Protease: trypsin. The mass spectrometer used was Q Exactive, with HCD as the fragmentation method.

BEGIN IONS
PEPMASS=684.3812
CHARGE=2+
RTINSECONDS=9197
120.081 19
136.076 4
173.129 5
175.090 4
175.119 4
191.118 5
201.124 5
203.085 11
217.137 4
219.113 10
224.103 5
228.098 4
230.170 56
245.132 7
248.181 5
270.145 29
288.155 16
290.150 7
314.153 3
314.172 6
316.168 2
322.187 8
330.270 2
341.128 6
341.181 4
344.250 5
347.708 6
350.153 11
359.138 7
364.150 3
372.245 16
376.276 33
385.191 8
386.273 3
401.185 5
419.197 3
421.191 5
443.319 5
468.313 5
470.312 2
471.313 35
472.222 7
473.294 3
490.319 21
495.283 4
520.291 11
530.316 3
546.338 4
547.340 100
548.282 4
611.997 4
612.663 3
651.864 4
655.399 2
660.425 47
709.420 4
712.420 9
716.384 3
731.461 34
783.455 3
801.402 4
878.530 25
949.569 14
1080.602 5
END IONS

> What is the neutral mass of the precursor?
The calculation (m/z − 1.00728) × 2 returns 1366.748 Da.

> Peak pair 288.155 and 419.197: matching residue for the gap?
Gap of 131.042 observed, consistent with residue mass 131.040 for methionine (M).

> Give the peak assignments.
376.28 → y1 +K[TMT6plex]
490.32 → y2 +N
547.34 → y3 +G
660.43 → y4 +I
731.46 → y5 +A
878.53 → y6 +F
949.57 → y7 +A
1080.60 → y8 +M
288.16 → b3 +SSI
419.20 → b4 +M
473.29 → y2-NH3
530.32 → y3-NH3
270.15 → b3-H2O
401.19 → b4-H2O
472.22 → b5-H2O
173.13 → internal SI-CO
175.09 → internal MA-CO
191.12 → internal AF-CO
201.12 → internal SI
203.09 → internal MA
217.14 → internal IM-CO
219.11 → internal AF
245.13 → internal IM
290.15 → internal AFA
316.17 → internal IMA
350.15 → internal MAF
421.19 → internal MAFA
120.08 → imm. F
230.17 → cleaved tag

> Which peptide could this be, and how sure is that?
1. SSIMAFAIGNK[TMT6plex] | near certain, 98%

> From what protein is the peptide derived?
Collagen alpha-3(VI) chain (COL6A3, P12111), residues 575 to 585.